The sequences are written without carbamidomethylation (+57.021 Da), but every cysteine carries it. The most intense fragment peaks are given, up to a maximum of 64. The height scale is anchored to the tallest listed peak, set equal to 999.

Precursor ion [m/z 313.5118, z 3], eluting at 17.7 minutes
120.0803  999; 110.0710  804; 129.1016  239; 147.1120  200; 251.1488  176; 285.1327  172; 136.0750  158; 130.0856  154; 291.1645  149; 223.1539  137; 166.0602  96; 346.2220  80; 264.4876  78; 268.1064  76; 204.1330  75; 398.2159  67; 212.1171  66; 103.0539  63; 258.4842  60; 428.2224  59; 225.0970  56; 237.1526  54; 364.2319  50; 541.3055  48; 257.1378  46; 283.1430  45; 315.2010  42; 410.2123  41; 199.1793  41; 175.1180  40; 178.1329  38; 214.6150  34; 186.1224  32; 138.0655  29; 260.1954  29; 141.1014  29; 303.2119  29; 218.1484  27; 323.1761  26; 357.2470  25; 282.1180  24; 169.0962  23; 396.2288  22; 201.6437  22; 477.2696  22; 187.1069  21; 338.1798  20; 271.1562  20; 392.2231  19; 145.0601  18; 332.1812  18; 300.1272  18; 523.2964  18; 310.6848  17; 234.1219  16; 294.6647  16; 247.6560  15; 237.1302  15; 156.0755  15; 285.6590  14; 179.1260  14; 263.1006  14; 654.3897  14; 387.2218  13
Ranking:
1) FHILHSGK, 0.99
Calculated monoisotopic mass: 937.5134 Da; Precursor error: +0.2 ppm; Bond coverage: 7 of 7; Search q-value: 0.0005; Protein: Phosphatidylinositol transfer protein SFH5 (DASC09_014220, A0AAV5QHM1); Neutral mass: 937.514 Da; Stretches of unproven order: none
Ions assigned:
m/z 120.08: imm F
m/z 110.07: imm H
m/z 129.10: y1-H2O
m/z 147.11: y1
m/z 251.15: int HI
m/z 285.13: b2
m/z 130.09: y1-NH3
m/z 291.16: y3
m/z 223.15: int HI-CO
m/z 264.49: y7^3+
m/z 204.13: y2
m/z 398.22: b3
m/z 428.22: y4
m/z 225.10: int HS
m/z 364.23: int HIL
m/z 541.31: y5
m/z 257.14: a2
m/z 410.21: y4-H2O
m/z 214.62: y4^2+
m/z 186.12: y2-H2O
m/z 282.12: int HSG
m/z 396.23: y7^2+
m/z 187.11: y2-NH3
m/z 338.18: int LHS
m/z 271.16: y5^2+
m/z 145.06: int SG
m/z 523.30: y5-H2O
m/z 654.39: y6
m/z 387.22: y7-H2O^2+

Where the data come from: The peptides come from proteins digested with trypsin. Fragmentation: HCD; instrument: Q Exactive.